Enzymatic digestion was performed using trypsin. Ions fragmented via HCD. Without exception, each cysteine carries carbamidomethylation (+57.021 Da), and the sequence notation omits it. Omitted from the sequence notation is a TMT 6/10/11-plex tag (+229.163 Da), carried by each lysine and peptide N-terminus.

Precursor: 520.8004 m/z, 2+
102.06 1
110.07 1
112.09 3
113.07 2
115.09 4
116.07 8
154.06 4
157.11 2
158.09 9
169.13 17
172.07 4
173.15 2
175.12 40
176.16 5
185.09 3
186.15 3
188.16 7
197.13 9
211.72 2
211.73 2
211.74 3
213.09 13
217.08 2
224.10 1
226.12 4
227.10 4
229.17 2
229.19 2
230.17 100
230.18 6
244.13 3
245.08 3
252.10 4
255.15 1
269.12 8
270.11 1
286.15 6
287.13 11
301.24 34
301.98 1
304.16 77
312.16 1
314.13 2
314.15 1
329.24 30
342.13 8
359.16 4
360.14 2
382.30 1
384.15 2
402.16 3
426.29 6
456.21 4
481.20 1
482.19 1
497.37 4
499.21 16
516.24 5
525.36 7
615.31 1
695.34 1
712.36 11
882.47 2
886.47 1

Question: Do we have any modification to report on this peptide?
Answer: Negative.

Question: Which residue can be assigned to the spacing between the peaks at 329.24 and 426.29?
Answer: The residue mass of proline (P) is 97.05, which matches the gap of 97.05.

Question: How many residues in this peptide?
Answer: 7 residues in total.

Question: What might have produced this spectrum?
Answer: VPVPDER, confident

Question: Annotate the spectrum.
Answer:
175.12,y1
304.16,y2
516.24,y4
615.31,y5
712.36,y6
329.24,b1
426.29,b2
525.36,b3
157.11,y1-H2O
158.09,y1-NH3
286.15,y2-H2O
287.13,y2-NH3
402.16,y3-NH3
499.21,y4-NH3
695.34,y6-NH3
301.24,a1
497.37,a3
169.13,int(PV-CO)
185.09,int(PD-CO)
197.13,int(PV)
213.09,int(PD)
217.08,int(DE-CO)
245.08,int(DE)
312.16,int(VPD)
342.13,int(PDE)
102.06,imm(E)
112.09,imm(R-NH3)
230.17,tag ion

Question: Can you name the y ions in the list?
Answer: y1, y2, y4, y5 and y6.